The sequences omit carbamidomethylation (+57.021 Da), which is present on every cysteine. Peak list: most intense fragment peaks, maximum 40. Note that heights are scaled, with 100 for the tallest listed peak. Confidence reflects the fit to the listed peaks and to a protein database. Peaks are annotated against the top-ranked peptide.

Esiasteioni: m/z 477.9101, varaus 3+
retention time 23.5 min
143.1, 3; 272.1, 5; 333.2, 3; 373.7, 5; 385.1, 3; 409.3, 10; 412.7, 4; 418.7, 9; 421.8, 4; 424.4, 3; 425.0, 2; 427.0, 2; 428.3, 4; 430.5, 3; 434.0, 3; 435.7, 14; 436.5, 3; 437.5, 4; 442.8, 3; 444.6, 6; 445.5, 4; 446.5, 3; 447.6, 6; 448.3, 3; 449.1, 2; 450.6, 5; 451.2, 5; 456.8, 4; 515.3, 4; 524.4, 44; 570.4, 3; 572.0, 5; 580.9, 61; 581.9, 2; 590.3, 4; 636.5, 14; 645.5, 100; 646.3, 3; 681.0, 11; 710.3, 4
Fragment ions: 645.5 is y11^2, 580.9 is y10^2, 524.4 is y9^2, 636.5 is y11-H2O^2, 681.0 is y12^2, 409.3 is y7^2, 272.1 is b3, 373.7 is y6^2, 421.8 is b8^2, 590.3 is y5, 143.1 is b2, 333.2 is y3, 385.1 is b4
Leading candidate: AAELETARQESAR (99%)
Theoretical neutral mass: 1430.7114 Da; Matched intensity: 71%; Bond coverage: 8 of 12; Neutral mass: 1430.708 Da

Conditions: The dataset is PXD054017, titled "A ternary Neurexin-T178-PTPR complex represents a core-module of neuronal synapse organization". Organisms in this study: Mus musculus and Rattus norvegicus. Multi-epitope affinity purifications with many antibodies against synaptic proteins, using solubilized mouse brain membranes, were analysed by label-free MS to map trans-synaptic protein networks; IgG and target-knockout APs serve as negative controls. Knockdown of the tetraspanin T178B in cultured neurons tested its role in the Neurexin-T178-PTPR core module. The sample: material: brain membrane fraction; treatment: affinity purification with anti-NRX1A; method: Orbitrap Elite, CID top10. The protein sample was treated with trypsin for digestion. Note that fragmentation was by CID. Low-resolution MS/MS; allow 0.5 m/z on fragment masses.